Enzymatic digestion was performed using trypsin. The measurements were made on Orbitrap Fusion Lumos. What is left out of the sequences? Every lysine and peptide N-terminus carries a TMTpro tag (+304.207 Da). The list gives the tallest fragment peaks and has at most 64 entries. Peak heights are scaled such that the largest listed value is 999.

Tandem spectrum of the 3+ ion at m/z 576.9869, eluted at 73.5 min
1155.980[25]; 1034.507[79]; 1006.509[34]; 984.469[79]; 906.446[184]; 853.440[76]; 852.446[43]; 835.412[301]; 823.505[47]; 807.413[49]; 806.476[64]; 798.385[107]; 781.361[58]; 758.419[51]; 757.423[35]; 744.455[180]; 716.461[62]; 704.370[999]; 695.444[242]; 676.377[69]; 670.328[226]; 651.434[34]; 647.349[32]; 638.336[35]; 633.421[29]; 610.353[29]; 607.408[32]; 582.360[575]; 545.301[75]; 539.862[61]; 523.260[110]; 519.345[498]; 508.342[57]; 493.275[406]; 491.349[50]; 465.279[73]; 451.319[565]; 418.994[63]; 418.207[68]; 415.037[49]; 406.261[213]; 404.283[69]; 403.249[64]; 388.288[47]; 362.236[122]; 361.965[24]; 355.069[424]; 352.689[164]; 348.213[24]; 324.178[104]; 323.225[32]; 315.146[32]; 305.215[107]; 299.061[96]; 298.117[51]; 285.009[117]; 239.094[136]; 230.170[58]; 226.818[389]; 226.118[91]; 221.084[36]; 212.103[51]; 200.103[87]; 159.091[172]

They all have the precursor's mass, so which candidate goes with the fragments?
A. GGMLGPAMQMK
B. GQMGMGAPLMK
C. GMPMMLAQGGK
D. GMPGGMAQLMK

Option D. Matched b and y fragment ions: 3 for A, 5 for B, 4 for C and 11 for D.

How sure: 0.99
Annotation: {"int(AQ)": 200.103, "int(PGG)": 212.103, "whole tag": 305.215, "b1": 362.236, "y1": 451.319, "a2": 465.279, "b2": 493.275, "y2": 582.360, "b4": 647.349, "a5": 676.377, "y3": 695.444, "b5": 704.370, "y4-NH3": 806.476, "a6": 807.413, "y4": 823.505, "b6": 835.412, "b7": 906.446, "a8": 1006.509, "b8": 1034.507}